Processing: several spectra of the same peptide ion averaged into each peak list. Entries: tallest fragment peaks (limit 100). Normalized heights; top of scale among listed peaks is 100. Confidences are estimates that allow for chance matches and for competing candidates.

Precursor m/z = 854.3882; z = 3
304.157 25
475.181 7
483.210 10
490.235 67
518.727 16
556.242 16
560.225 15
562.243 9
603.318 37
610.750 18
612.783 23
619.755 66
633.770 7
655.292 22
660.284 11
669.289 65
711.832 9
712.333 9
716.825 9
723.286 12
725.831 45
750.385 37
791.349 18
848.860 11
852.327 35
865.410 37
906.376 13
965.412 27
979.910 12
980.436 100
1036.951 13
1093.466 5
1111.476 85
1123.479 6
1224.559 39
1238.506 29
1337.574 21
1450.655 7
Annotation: 304.157 = y2 +ER | 490.235 = y3 +W | 603.318 = y4 +L | 750.385 = y5 +F | 865.410 = y6 +D | 980.436 = y7 +D | 1111.476 = y8 +M | 556.242 = y8^2 | 1224.559 = y9 +L | 612.783 = y9^2 | 560.225 = b6 | 723.286 = b7 +Y | 852.327 = b8 +E | 965.412 = b9 +L | 483.210 = b9^2 | 518.727 = b10^2 +A | 1123.479 = b11 +S | 562.243 = b11^2 | 1238.506 = b12 +D | 619.755 = b12^2 | 1337.574 = b13 +V | 669.289 = b13^2 | 1450.655 = b14 +L | 725.831 = b14^2 | 791.349 = b15^2 +M | 848.860 = b16^2 +D | 906.376 = b17^2 +D | 979.910 = b18^2 +F | 1093.466 = y8-H2O | 610.750 = b12-H2O^2 | 660.284 = b13-H2O^2 | 716.825 = b14-H2O^2 | 475.181 = internal-LMDD
Ranking:
#1 SKGDGDYELASDVLMDDFLWER [0.99]
PTMs: none | Formula: C112H165N27O40S | Cleavages seen: 15 of 21 | Protein match: Malate dehydrogenase [NADP], chloroplastic (P15719) | Protein positions: 373-394 | Order not shown by the fragments: S1-D6, E21-R22

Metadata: The specimen is from Zea mays. Fragmentation mode: CID.